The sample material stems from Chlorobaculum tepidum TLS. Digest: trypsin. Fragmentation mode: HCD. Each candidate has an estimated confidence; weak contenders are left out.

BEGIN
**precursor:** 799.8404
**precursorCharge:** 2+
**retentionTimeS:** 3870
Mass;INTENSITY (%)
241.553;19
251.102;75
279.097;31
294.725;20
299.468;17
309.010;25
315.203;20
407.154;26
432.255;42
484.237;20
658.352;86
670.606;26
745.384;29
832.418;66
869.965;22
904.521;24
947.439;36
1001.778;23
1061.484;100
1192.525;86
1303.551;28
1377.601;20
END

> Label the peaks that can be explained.
432.26 → y4
658.35 → y6 +PE
745.38 → y7 +S
832.42 → y8 +S
947.44 → y9 +D
1061.48 → y10 +N
1192.53 → y11 +M
279.10 → b2 +DY
407.15 → b3 +Q
1303.55 → y12-NH3
251.10 → a2
484.24 → PEASV internal

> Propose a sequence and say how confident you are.
DYQMNDSSPEASVR - 99%